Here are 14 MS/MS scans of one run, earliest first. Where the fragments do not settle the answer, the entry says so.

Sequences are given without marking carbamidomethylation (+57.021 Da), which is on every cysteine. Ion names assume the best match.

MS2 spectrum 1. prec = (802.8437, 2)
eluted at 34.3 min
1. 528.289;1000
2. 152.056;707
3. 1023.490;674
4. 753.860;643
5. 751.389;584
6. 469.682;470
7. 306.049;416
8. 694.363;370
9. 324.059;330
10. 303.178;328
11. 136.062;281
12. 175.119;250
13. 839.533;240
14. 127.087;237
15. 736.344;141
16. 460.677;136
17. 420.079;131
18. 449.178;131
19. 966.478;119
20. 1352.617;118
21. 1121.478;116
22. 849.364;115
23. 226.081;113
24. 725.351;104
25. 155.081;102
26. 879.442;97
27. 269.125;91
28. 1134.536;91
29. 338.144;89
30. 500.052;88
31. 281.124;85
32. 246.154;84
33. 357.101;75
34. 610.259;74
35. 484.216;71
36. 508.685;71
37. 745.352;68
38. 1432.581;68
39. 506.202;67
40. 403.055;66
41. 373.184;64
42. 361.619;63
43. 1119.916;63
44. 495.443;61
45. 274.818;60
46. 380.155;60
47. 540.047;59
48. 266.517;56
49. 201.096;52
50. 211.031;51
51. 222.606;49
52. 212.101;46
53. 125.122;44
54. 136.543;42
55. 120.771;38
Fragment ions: 175.119 y1+, 246.154 y2+, 303.178 y3+, 528.289 y5+, 849.364 y8+, 1121.478 y11+, 155.081 b2+, 212.101 b3+, 269.125 b4+, 484.216 b6+, 694.363 y7-H3PO4+, 751.389 y8-H3PO4+, 879.442 y9-H3PO4+, 966.478 y10-H3PO4+, 1023.490 y11-H3PO4+, 1352.617 y15-H3PO4+, 1432.581 y15-H2O+, 725.351 y16-H3PO4++, 338.144 b5-H2O+, 610.259 b8-H2O+, 127.087 a2+, 753.860 precursor-H3PO4++
Peptide call: GPGGSQGSQGPS[Phospho]PQGAR (0.99)
Calculated monoisotopic mass: 1603.6740 Da
Bonds covered: 9 of 16
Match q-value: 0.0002

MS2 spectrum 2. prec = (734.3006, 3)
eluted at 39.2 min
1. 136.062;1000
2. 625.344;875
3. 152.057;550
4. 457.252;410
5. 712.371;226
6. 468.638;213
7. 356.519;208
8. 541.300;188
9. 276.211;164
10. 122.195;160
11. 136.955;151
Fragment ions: 457.252 y4+, 625.344 y6+, 712.371 y7+
Peptide call: TSGGDHAPDS[Phospho]PSGENSPAPQGR (0.35) / TS[Phospho]GGDHAPDSPSGENSPAPQGR (0.10) / TSGGDHAPDSPS[Phospho]GENSPAPQGR (0.05) / T[Phospho]SGGDHAPDSPSGENSPAPQGR (0.05)
Same sequence; the site is what is uncertain.

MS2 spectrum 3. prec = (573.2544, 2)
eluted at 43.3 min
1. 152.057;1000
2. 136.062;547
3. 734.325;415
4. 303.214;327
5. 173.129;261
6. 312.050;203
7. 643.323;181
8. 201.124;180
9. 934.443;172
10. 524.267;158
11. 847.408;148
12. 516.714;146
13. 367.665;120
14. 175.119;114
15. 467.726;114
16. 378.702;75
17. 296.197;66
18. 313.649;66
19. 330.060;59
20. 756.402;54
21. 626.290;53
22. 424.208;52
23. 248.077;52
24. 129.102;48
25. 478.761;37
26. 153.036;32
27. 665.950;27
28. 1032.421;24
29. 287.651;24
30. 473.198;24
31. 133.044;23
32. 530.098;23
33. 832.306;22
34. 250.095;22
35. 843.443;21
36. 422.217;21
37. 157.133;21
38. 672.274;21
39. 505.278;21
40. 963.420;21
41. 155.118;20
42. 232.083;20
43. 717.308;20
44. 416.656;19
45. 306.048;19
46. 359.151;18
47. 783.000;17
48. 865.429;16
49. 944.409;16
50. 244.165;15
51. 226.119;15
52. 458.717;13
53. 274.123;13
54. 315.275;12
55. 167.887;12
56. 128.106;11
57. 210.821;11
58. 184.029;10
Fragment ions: 175.119 y1+, 303.214 y2+, 505.278 y4+, 672.274 y5+, 832.306 y6+, 416.656 y6++, 473.198 y7++, 1032.421 y8+, 516.714 y8++, 201.124 b2+, 287.651 y5-H3PO4++, 734.325 y6-H3PO4+, 367.665 y6-H3PO4++, 847.408 y7-H3PO4+, 424.208 y7-H3PO4++, 934.443 y8-H3PO4+, 467.726 y8-H3PO4++, 296.197 b3-H2O+, 173.129 a2+, 524.267 precursor-H3PO4++, 274.123 internal IC, 530.098 internal CS[Phospho]SD, 133.044 C(cam) immonium
Peptide call: ISICS[Phospho]SDKR (0.90) / ISICSS[Phospho]DKR (0.10)
Same sequence; the site is what is uncertain.
Calculated monoisotopic mass: 1144.4948 Da
Bonds covered: 7 of 8
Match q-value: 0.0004

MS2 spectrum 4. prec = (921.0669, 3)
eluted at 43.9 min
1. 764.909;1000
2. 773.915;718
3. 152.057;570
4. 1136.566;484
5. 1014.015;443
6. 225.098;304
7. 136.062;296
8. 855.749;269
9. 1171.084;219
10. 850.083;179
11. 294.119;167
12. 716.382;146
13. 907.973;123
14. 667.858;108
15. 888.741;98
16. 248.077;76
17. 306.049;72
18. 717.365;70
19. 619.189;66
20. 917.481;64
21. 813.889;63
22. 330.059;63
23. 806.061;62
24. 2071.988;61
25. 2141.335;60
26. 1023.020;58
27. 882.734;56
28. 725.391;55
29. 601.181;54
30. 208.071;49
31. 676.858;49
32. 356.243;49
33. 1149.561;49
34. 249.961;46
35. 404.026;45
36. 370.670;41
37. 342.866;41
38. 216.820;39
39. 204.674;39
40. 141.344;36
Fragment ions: 813.889 y14++, 225.098 b2+, 667.858 y12-H3PO4++, 716.382 y13-H3PO4++, 764.909 y14-H3PO4++, 907.973 y17-H3PO4++, 1014.015 y19-H3PO4++, 1136.566 y22-H3PO4++, 294.119 b3-H3PO4+, 619.189 b6-H2O+
Peptide call: SHS[Phospho]GTSPDNTAPPPPPPRPQPSHS[Phospho]R (0.40) / SHS[Phospho]GTSPDNTAPPPPPPRPQPS[Phospho]HSR (0.40)
Same sequence; the site is what is uncertain.

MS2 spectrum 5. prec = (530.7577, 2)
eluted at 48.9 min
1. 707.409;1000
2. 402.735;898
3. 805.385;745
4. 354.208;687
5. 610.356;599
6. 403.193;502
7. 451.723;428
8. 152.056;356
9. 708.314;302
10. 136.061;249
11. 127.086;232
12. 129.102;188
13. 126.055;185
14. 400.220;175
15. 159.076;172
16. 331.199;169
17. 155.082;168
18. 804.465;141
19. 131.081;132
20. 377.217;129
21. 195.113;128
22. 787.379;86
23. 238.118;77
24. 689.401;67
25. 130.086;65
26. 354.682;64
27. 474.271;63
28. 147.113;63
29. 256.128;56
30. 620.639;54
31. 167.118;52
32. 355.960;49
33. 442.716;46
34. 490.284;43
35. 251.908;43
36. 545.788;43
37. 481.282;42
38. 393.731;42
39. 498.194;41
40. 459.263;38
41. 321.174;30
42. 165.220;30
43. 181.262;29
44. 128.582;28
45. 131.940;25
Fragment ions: 147.113 y1+, 331.199 y3+, 498.194 y4+, 805.385 y7+, 403.193 y7++, 451.723 y8++, 159.076 b2+, 256.128 b3+, 129.102 y1-H2O+, 130.086 y1-NH3+, 400.220 y4-H3PO4+, 610.356 y6-H3PO4+, 707.409 y7-H3PO4+, 787.379 y7-H2O+, 354.208 y7-H3PO4++, 804.465 y8-H3PO4+, 402.735 y8-H3PO4++, 442.716 y8-H2O++, 238.118 b3-H2O+, 131.081 a2+, 127.086 internal GP-CO, 155.082 internal GP, 167.118 internal PP-CO, 195.113 internal PP
Peptide call: TGPPPIS[Phospho]PSK (0.99)
Calculated monoisotopic mass: 1059.5002 Da
Bonds covered: 5 of 9
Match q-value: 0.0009

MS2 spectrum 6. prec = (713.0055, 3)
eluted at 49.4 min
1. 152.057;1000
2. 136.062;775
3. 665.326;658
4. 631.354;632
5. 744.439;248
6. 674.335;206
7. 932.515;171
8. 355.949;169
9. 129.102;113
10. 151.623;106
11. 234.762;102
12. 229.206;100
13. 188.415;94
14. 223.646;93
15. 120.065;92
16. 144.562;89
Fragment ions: 631.354 y6+, 744.439 y7+, 932.515 y9+
Peptide call: S[Phospho]NSLDKHQQSSTLGNSVVR (0.35) / SNS[Phospho]LDKHQQSSTLGNSVVR (0.10) / SNSLDKHQQS[Phospho]STLGNSVVR (0.10)
Same sequence; the site is what is uncertain.

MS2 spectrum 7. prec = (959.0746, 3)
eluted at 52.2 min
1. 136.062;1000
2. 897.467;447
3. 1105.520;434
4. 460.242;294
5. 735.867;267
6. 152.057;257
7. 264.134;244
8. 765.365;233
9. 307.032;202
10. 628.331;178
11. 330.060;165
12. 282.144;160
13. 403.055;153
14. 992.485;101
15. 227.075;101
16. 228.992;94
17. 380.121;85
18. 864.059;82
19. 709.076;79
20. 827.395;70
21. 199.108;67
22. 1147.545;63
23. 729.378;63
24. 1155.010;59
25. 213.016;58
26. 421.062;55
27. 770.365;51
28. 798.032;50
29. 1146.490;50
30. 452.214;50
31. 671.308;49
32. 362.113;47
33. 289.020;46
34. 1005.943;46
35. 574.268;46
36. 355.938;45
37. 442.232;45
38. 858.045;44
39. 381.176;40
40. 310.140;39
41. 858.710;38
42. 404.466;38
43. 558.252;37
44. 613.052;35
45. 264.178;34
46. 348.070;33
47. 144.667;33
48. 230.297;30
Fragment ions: 460.242 y4+, 628.331 y6+, 729.378 y7+, 897.467 y9+, 735.867 y14++, 1005.943 y19++, 442.232 y4-H2O+, 827.395 y16-H3PO4++, 992.485 y20-H3PO4++, 1105.520 y22-H3PO4++, 574.268 internal PCTSK
Peptide call: TS[Phospho]PTTPEASATNS[Phospho]PCTSKPATPAPSEK (0.55) / TSPTT[Phospho]PEASATNS[Phospho]PCTSKPATPAPSEK (0.15) / T[Phospho]SPTTPEASATNS[Phospho]PCTSKPATPAPSEK (0.10) / TSPT[Phospho]TPEASATNS[Phospho]PCTSKPATPAPSEK (0.05)
Same sequence; the site is what is uncertain.

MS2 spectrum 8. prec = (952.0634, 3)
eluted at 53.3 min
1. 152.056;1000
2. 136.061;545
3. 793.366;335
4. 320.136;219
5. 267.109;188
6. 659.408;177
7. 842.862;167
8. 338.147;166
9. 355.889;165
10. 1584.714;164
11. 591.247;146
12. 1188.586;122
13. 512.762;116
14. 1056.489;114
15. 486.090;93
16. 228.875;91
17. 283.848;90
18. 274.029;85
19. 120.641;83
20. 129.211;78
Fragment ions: 659.408 y6+, 267.109 b2+, 338.147 b3+, 793.366 y15-H3PO4++, 320.136 b3-H2O+, 591.247 b6-H3PO4+
Peptide call: HEAPSS[Phospho]PISGQPCGDDQNAS[Phospho]PSKLSK (0.45) / HEAPS[Phospho]SPISGQPCGDDQNAS[Phospho]PSKLSK (0.05)
Same sequence; the site is what is uncertain.

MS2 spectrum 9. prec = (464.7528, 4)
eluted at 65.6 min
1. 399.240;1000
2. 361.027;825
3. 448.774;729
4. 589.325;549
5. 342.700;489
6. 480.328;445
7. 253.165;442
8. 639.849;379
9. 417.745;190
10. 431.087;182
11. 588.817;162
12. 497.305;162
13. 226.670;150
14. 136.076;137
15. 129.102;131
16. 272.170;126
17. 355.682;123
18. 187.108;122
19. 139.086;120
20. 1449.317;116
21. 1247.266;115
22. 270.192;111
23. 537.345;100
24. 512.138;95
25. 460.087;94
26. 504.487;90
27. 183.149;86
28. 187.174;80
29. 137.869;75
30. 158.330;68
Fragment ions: 272.170 y2+, 270.192 b2+, 399.240 b3+, 253.165 b2-NH3+
Peptide call: LREARAPASVLPAAT[Phospho]PR (0.50) / LREARAPAS[Phospho]VLPAATPR (0.10)
Same sequence; the site is what is uncertain.

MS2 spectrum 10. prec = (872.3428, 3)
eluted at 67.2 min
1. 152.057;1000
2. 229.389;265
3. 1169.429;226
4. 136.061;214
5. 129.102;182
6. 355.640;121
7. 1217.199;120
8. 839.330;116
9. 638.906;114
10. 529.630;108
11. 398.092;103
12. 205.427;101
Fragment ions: 839.330 y7+, 1169.429 y10+
Peptide call: KLDFNS[Phospho]PGGSS[Phospho]PVENSDCSTNSR (0.35) / KLDFNS[Phospho]PGGS[Phospho]SPVENSDCSTNSR (0.10) / KLDFNSPGGS[Phospho]S[Phospho]PVENSDCSTNSR (0.10)
Same sequence; the site is what is uncertain.

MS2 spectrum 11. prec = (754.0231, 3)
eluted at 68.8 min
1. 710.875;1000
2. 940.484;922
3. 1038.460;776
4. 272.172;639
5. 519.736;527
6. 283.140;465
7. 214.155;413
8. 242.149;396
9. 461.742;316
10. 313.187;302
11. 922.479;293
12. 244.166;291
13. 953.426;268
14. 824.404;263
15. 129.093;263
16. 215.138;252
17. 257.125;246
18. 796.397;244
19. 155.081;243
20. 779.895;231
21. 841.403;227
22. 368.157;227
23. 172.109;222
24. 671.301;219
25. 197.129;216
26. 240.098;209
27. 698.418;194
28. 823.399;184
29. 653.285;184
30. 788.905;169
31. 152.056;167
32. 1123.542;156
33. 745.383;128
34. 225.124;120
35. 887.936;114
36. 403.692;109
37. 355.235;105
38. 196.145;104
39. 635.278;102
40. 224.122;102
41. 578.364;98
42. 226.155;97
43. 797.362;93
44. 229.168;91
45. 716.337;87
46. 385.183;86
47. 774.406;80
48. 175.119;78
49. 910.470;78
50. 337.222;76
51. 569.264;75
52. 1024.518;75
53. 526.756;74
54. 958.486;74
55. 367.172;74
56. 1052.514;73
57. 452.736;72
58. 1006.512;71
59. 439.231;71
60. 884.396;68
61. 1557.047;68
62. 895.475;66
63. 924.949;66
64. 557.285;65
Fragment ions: 175.119 y1+, 272.172 y2+, 797.362 y7+, 884.396 y8+, 1038.460 y10+, 519.736 y10++, 569.264 y11++, 841.403 b10+, 1123.542 b13+, 940.484 y10-H3PO4+, 653.285 y13-NH3++, 823.399 b10-H2O+, 283.140 internal PGQ
Peptide call: VAPGPSSGSTPGQVPGSSALSS[Phospho]PR (0.70) / VAPGPSSGSTPGQVPGSSALS[Phospho]SPR (0.15)
Same sequence; the site is what is uncertain.

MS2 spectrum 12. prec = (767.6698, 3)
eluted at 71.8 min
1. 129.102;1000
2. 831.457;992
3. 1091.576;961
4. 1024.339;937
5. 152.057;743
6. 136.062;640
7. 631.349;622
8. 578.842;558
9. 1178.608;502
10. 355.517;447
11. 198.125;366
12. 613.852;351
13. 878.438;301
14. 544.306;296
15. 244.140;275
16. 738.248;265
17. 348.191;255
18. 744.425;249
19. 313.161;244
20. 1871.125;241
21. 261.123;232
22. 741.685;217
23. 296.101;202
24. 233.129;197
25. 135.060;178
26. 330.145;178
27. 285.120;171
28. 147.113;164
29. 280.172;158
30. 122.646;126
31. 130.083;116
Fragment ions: 147.113 y1+, 348.191 y3+, 544.306 y5+, 631.349 y6+, 744.425 y7+, 831.457 y8+, 1091.576 y10+, 1178.608 y11+, 244.140 b2+, 738.248 b6+, 1024.339 b9+, 129.102 y1-H2O+, 313.161 b3-H3PO4+, 233.129 internal PY-CO, 261.123 internal PY
Peptide call: RSS[Phospho]PDDGNDVSPYSLSPVSNK (0.90) / RS[Phospho]SPDDGNDVSPYSLSPVSNK (0.05)
Same sequence; the site is what is uncertain.
Calculated monoisotopic mass: 2299.9958 Da
Bonds covered: 11 of 20
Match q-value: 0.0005

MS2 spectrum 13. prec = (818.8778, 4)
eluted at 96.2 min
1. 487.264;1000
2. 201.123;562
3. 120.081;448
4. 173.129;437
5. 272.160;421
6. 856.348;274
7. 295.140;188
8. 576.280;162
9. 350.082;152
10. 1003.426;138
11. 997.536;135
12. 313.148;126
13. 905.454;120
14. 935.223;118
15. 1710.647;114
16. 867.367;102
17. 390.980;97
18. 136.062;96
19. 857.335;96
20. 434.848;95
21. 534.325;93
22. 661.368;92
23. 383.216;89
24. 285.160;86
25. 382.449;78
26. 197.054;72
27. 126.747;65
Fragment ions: 487.264 y5+, 856.348 y8+, 1003.426 y9+, 201.123 b2+, 272.160 b3+, 905.454 y9-H3PO4+, 173.129 a2+, 313.148 internal TPGG, 120.081 F immonium
Peptide call: TVAISDAAQLPHDYCTTPGGTLFSTT[Phospho]PGGTR (0.30) / TVAISDAAQLPHDYCTTPGGTLFS[Phospho]TTPGGTR (0.20) / TVAISDAAQLPHDYCTTPGGTLFST[Phospho]TPGGTR (0.05)
Same sequence; the site is what is uncertain.

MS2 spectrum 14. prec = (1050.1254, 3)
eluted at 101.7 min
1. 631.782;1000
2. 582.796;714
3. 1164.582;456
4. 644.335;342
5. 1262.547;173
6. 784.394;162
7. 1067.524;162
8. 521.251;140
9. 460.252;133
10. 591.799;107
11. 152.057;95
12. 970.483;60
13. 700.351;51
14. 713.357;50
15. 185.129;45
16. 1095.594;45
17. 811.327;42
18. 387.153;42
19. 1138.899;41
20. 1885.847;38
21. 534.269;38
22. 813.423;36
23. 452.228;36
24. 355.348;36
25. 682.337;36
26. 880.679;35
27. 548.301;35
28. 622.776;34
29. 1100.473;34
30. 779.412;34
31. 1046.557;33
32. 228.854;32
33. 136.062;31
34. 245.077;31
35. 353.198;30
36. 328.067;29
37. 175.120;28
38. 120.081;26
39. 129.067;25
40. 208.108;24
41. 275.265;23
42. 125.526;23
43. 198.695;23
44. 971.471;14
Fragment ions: 175.120 y1+, 460.252 y4+, 644.335 y6+, 811.327 y7+, 1262.547 y11+, 631.782 y11++, 185.129 b2+, 700.351 b7+, 713.357 y7-H3PO4+, 784.394 y8-H3PO4+, 970.483 y9-H3PO4+, 1067.524 y10-H3PO4+, 534.269 y10-H3PO4++, 1164.582 y11-H3PO4+, 582.796 y11-H3PO4++, 622.776 y11-H2O++, 682.337 b7-H2O+, 245.077 internal ED, 387.153 internal EEQ, 452.228 internal PPWA
Peptide call: LALDGETLGEEEQEDEQPPWAS[Phospho]PSPTSR (0.90)
Calculated monoisotopic mass: 3147.3558 Da
Bonds covered: 7 of 27
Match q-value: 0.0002

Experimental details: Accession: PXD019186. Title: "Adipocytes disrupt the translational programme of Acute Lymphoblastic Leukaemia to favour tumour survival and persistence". Sampled organism(s): Homo sapiens. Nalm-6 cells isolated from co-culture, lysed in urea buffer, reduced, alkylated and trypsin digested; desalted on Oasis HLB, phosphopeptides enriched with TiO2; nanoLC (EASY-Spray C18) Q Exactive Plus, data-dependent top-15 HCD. The sample: strain: Nalm-6; material: leukaemia cells isolated from co-culture; health: acute lymphoblastic leukaemia; medium: RPMI 1640 with 10% FBS; extract: phosphopeptides (TiO2 enrichment). The protease used was trypsin.